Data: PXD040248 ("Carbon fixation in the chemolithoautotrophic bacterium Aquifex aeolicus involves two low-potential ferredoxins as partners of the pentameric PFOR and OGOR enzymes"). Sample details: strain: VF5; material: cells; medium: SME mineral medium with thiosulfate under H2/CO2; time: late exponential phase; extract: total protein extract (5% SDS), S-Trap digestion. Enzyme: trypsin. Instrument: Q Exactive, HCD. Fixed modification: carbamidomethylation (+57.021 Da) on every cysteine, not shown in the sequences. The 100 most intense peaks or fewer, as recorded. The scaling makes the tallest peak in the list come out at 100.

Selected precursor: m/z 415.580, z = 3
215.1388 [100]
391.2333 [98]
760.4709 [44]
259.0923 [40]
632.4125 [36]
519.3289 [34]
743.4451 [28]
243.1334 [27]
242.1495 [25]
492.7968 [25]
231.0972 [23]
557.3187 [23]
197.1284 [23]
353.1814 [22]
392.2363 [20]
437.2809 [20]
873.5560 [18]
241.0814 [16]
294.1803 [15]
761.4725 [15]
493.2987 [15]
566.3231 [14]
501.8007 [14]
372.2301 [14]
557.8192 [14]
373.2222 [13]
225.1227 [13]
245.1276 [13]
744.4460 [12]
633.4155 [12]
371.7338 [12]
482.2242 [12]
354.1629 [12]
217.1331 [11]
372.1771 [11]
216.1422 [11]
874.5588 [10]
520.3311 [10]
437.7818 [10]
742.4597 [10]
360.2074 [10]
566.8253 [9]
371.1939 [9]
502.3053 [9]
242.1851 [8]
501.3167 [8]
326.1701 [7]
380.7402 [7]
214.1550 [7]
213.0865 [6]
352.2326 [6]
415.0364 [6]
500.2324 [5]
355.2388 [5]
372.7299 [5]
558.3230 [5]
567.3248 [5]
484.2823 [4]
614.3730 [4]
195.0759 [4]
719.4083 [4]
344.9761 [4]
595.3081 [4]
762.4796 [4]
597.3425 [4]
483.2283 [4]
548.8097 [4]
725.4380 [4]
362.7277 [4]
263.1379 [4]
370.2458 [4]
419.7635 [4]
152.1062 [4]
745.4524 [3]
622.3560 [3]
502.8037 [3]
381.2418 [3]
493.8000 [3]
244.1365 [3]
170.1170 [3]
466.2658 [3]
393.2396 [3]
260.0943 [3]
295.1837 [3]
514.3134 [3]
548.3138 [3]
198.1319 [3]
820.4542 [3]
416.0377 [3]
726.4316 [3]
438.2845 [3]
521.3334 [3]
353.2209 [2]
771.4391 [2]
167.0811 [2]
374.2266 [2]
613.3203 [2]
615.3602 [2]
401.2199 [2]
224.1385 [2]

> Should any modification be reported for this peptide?
No, none.

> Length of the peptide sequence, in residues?
The peptide has 10 residues.

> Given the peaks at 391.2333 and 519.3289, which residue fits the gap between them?
The residue mass of lysine (K) is 128.0950, which matches the gap of 128.0956.

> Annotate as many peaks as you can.
214.1550: internal-IQ-CO
215.1388: a2
216.1422: a2 iso1
217.1331: internal-PF-CO
225.1227: b2-H2O
231.0972: internal-EE-CO
241.0814: internal-EE-H2O
242.1495: internal-IQ
242.1851: internal-LK
243.1334: b2
244.1365: b2 iso1
245.1276: internal-PF
259.0923: internal-EE
260.0943: internal-EE iso1
294.1803: y2
295.1837: y2 iso1
353.1814: internal-EIQ-H2O
354.1629: b3-H2O
370.2458: internal-QLK
371.1939: internal-EIQ
372.1771: b3
372.2301: y6-NH3++
372.7299: y6-NH3++ iso1
373.2222: y3-H2O
374.2266: y3-H2O iso1
380.7402: y6++
381.2418: y6++ iso1
391.2333: y3
392.2363: y3 iso1
393.2396: y3 iso2
437.2809: y7++
437.7818: y7++ iso1
438.2845: y7++ iso2
492.7968: y8-H2O++
493.2987: y8-H2O++ iso1
493.8000: y8-H2O++ iso2
500.2324: internal-EEIQ
501.3167: y4-H2O
501.8007: y8++
502.3053: y8++ iso1
502.8037: y8++ iso2
519.3289: y4
520.3311: y4 iso1
521.3334: y4 iso2
557.3187: y9-H2O++
557.8192: y9-H2O++ iso1
558.3230: y9-H2O++ iso2
566.3231: y9++
566.8253: y9++ iso1
567.3248: y9++ iso2
595.3081: b5-H2O
613.3203: b5
632.4125: y5
633.4155: y5 iso1
743.4451: y6-NH3
744.4460: y6-NH3 iso1
745.4524: y6-NH3 iso2
760.4709: y6
761.4725: y6 iso1
762.4796: y6 iso2
873.5560: y7
874.5588: y7 iso1

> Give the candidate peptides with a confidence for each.
LEEIQLKPFK - very high